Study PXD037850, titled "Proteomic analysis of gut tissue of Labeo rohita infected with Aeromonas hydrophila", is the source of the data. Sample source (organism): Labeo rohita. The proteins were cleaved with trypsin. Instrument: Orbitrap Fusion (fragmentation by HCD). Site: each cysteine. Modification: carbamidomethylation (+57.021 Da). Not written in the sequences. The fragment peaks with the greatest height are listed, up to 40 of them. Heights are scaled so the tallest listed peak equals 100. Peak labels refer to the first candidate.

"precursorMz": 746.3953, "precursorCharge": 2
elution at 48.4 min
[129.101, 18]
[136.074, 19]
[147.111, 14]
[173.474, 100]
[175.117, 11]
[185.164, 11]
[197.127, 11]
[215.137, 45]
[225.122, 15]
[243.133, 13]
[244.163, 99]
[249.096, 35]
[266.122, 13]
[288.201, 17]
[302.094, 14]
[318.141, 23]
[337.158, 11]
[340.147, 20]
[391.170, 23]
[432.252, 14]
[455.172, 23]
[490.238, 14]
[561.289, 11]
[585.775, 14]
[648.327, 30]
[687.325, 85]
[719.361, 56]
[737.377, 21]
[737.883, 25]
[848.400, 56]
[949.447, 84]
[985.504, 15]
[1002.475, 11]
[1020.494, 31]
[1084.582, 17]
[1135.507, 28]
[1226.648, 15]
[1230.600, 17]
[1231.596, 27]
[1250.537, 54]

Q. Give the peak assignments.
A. y1 147.111 | y2 244.163 | y9 985.504 | y10 1084.582 | y12 1226.648 | b2 266.122 | b3 337.158 | b10 1020.494 | y1-H2O 129.101 | b2-NH3 249.096 | b4-NH3 391.170 | b5-NH3 490.238 | b10-H2O 1002.475 | b12-H2O 1230.600 | b12-NH3 1231.596 | prec-H2O++ 737.377 | prec-NH3++ 737.883 | int(EDG) 302.094

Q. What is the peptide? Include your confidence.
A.
1. QHAAVLEDGVLDPK, 0.99

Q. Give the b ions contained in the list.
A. b2, b3 and b10.

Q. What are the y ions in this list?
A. y1, y2, y9, y10 and y12.

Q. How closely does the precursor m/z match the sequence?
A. Computed m/z 746.3937, giving +2.1 ppm error.

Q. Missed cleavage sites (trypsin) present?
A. Missed sites: 0.